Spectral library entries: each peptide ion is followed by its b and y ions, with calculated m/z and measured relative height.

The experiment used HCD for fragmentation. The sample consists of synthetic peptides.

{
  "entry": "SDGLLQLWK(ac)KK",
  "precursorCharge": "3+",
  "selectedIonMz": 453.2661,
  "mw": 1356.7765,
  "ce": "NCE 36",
  "peaks": [[147.113, 24, "y1"], [203.066, 59, "b2"], [260.088, 30, "b3"], [275.208, 45, "y2"], [316.200, 4, "y4(2+)"], [372.742, 3, "y5(2+)"], [373.172, 5, "b4"], [436.771, 4, "y6(2+)"], [445.313, 76, "y3"], [486.256, 3, "b5"], [493.313, 31, "y7(2+)"], [578.366, 13, "y9(2+)"], [631.393, 90, "y4"], [744.477, 100, "y5"], [872.535, 40, "y6"], [985.619, 28, "y7"]]
}

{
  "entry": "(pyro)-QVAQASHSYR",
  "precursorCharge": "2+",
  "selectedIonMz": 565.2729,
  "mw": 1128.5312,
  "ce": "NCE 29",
  "peaks": [[175.119, 18, "y1"], [211.108, 5, "b2"], [282.145, 35, "b3"], [325.156, 7, "y5(2+)"], [338.182, 17, "y2"], [360.675, 19, "y6(2+)"], [410.203, 56, "b4"], [424.704, 30, "y7(2+)"], [425.214, 64, "y3"], [460.223, 69, "y8(2+)"], [481.241, 29, "b5"], [509.757, 2, "y9(2+)"], [562.273, 60, "y4"], [568.273, 6, "b6"], [649.305, 95, "y5"], [705.331, 9, "b7"], [720.342, 100, "y6"], [792.363, 6, "b8"], [848.401, 17, "y7"], [919.438, 6, "y8"], [955.427, 3, "b9"]]
}

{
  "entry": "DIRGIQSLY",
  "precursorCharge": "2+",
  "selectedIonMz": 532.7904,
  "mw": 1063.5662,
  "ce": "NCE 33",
  "peaks": [[182.081, 69, "y1"], [229.118, 3, "b2"], [295.165, 15, "y2"], [342.195, 5, "b6(2+)"], [382.197, 1, "y3"], [385.219, 8, "b3"], [385.711, 10, "b7(2+)"], [442.241, 4, "b4"], [555.325, 21, "b5"], [683.383, 40, "b6"], [770.416, 100, "b7"], [836.462, 5, "y7"], [883.500, 38, "b8"]]
}

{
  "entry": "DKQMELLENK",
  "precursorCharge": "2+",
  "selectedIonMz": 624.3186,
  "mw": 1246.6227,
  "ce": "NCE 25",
  "peaks": [[147.113, 15, "y1"], [244.129, 71, "b2"], [261.156, 52, "y2"], [372.188, 50, "b3"], [373.181, 5, "b6(2+)"], [390.198, 31, "y3"], [494.244, 5, "b8(2+)"], [502.758, 8, "y8(2+)"], [503.228, 9, "b4"], [566.805, 63, "y9(2+)"], [616.366, 20, "y5"], [632.271, 18, "b5"], [745.409, 36, "y6"], [858.439, 21, "b7"], [876.450, 89, "y7"], [987.482, 54, "b8"], [1004.508, 100, "y8"], [1101.525, 8, "b9"]]
}

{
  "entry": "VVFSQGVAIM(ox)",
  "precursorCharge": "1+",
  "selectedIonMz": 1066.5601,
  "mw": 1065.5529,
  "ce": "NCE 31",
  "peaks": [[166.053, 94, "y1"], [199.144, 30, "b2"], [279.137, 65, "y2"], [346.213, 31, "b3"], [350.174, 43, "y3"], [433.245, 14, "b4"], [506.264, 18, "y5"], [561.303, 25, "b5"], [618.325, 100, "b6"], [634.323, 17, "y6"], [717.393, 47, "b7"], [788.430, 44, "b8"], [901.514, 13, "b9"]]
}

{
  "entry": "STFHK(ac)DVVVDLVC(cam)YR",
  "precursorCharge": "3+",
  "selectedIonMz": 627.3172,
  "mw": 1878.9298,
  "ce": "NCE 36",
  "peaks": [[175.119, 21, "y1"], [189.087, 5, "b2"], [322.164, 1, "b5(2+)"], [338.182, 12, "y2"], [379.677, 13, "b6(2+)"], [429.211, 6, "b7(2+)"], [473.214, 18, "b4"], [478.745, 2, "b8(2+)"], [498.213, 61, "y3"], [597.281, 75, "y4"], [642.335, 2, "b11(2+)"], [643.320, 21, "b5"], [710.365, 69, "y5"], [758.347, 78, "b6"], [825.392, 100, "y6"], [857.415, 91, "b7"], [924.461, 53, "y7"], [956.484, 34, "b8"], [1023.529, 6, "y8"], [1055.552, 2, "b9"], [1170.579, 10, "b10"]]
}

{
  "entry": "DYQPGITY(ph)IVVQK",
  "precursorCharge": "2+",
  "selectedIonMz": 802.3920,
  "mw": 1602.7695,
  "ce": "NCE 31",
  "peaks": [[147.113, 7, "y1"], [275.171, 13, "y2"], [279.098, 27, "b2"], [374.240, 14, "y3"], [407.156, 14, "b3"], [465.738, 1, "y7(2+)"], [473.308, 10, "y4"], [522.280, 1, "y8(2+)"], [586.392, 7, "y5"], [599.318, 89, "y10(2+)"], [674.314, 1, "b6"], [829.422, 10, "y6"], [930.470, 37, "y7"], [1043.554, 5, "y8"], [1100.575, 17, "y9"], [1197.628, 100, "y10"]]
}

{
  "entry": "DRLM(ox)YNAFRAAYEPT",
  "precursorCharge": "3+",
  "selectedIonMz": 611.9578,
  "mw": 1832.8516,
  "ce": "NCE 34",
  "peaks": [[120.066, 4, "y1"], [217.118, 100, "y2"], [272.135, 3, "b2"], [385.219, 2, "b3"], [440.703, 1, "b7(2+)"], [532.255, 3, "b4"], [592.287, 4, "b9(2+)"], [627.806, 2, "b10(2+)"], [663.325, 15, "b11(2+)"], [695.318, 1, "b5"], [744.856, 20, "b12(2+)"], [809.378, 50, "b13(2+)"], [880.398, 1, "b7"]]
}

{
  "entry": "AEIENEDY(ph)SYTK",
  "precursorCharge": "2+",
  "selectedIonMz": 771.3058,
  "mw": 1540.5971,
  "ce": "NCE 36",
  "peaks": [[147.113, 15, "y1"], [201.087, 100, "b2"], [248.160, 28, "y2"], [314.171, 14, "b3"], [411.224, 17, "y3"], [443.214, 3, "b4"], [498.256, 29, "y4"], [741.286, 34, "y5"], [856.312, 39, "y6"], [985.355, 10, "y7"], [1099.398, 35, "y8"], [1228.441, 14, "y9"], [1341.525, 5, "y10"]]
}